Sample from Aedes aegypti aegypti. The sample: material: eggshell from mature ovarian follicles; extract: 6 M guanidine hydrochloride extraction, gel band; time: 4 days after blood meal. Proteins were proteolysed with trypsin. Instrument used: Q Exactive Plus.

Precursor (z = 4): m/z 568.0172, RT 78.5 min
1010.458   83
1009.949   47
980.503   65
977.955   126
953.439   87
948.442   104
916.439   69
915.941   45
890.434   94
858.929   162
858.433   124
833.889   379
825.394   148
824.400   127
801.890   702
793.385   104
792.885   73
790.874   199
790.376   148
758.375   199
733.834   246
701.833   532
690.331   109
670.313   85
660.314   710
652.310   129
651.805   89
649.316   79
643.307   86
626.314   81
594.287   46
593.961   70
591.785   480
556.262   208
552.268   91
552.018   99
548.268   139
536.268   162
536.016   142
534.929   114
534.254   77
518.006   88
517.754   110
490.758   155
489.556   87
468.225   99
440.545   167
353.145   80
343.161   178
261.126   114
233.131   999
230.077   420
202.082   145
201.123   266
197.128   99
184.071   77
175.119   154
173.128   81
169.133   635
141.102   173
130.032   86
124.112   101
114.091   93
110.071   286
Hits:
* M[Oxidation]INDISLM[Oxidation]HSDRPFQYNR (near certain)
Mods: oxidation on M1 and oxidation on M8; Molecular formula: C96H149N29O31S2; Mass error: -0.8 ppm; Explained intensity: 72%; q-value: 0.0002; Precursor neutral mass: 2268.040 Da; Order not fixed by the main ion series: M1-I2, N3-D4, P13-N17
Peak assignments: y1 175.119; y6 824.400; y7 980.503; y7++ 490.758; y8++ 548.268; y9++ 591.785; y10++ 660.314; y10+++ 440.545; y11++ 733.834; y11+++ 489.556; y12++ 790.376; y13++ 833.889; y13+++ 556.262; y14++ 890.434; y14+++ 593.961; y16+++ 670.313; b2 261.126; y10-NH3++ 651.805; y11-CH4SO++ 701.833; y12-CH4SO++ 758.375; y13-CH4SO++ 801.890; y14-CH4SO++ 858.433; b2-CH4SO 197.128; b6-CH4SO 626.314; a2 233.131; precursor-CH4SO++++ 552.018; IS-CO internal 173.128; IS internal 201.123; ND-CO internal 202.082; ND internal 230.077; IND internal 343.161; immonium H 110.071; precursor-CH4SO++++ iso1 552.268; y10-NH3++ iso1 652.310; y12++ iso1 790.874; y14-CH4SO++ iso1 858.929